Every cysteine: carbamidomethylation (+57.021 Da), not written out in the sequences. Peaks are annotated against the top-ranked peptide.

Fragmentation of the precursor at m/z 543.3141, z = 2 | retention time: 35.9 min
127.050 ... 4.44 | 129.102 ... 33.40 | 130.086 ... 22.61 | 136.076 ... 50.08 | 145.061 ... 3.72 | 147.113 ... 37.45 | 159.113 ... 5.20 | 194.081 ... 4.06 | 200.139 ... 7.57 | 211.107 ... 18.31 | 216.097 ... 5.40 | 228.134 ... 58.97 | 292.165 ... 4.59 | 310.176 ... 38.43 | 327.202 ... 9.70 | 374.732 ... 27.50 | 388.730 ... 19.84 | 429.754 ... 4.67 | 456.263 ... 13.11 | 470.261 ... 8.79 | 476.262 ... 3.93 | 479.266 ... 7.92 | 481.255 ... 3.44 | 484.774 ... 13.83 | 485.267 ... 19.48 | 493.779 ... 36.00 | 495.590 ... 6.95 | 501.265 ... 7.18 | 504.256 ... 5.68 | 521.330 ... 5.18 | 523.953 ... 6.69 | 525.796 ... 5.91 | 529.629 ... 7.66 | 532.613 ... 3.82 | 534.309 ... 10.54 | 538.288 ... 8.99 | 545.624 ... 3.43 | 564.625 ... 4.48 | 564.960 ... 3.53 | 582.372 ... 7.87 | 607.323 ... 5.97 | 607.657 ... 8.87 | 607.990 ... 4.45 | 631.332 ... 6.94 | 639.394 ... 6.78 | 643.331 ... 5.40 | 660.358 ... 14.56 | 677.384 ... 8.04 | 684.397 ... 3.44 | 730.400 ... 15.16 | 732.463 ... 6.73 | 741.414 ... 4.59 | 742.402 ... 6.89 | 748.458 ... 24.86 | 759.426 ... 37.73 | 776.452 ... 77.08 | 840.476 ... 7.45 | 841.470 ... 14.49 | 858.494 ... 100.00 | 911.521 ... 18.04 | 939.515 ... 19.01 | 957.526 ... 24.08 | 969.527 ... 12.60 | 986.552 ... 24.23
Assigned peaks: y1-H2O (129.102) | y1-NH3 (130.086) | imm Y (136.076) | y1 (147.113) | a2 (200.139) | b2-NH3 (211.107) | b2 (228.134) | y2-H2O (292.165) | y2 (310.176) | b3 (327.202) | b7++ (388.730) | y7++ (429.754) | b8++ (470.261) | y8-NH3++ (485.267) | y8++ (493.779) | y4 (504.256) | precursor-H2O++ (534.309) | b5 (582.372) | b6 (639.394) | y5-NH3 (643.331) | y5 (660.358) | y6-NH3 (742.402) | a7 (748.458) | y6 (759.426) | b7 (776.452) | y7-NH3 (841.470) | y7 (858.494) | a8 (911.521) | b8 (939.515) | y8-NH3 (969.527) | y8 (986.552)
Sequence: VQVVRGHYK
Confidence: very high, 99%
Modifications: none
Intensity explained: 75%
Bond coverage: 8 of 8
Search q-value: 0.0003
From protein: 60S ribosomal protein L26 (LOC113505833, A0A7E5WUF4)
Residues: 55-63
Taxon: Trichoplusia ni
Observed mass: 1084.614 Da
Specificity: one end was not made by the enzyme
Stretches of unproven order: none

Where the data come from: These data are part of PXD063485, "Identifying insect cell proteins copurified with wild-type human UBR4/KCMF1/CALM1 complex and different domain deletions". Sample organism: Trichoplusia ni. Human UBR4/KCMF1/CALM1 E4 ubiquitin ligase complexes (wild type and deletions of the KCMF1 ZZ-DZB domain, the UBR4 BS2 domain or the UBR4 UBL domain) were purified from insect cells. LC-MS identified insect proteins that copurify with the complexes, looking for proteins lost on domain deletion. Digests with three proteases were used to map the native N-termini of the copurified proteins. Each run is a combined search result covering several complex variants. Recorded for this sample: strain: High Five cells; material: purified recombinant human UBR4/KCMF1/CALM1 complex with copurified insect proteins; extract: HisTrap affinity and size-exclusion purification. The sample was digested using trypsin. Instrument: Orbitrap Exploris 480, HCD.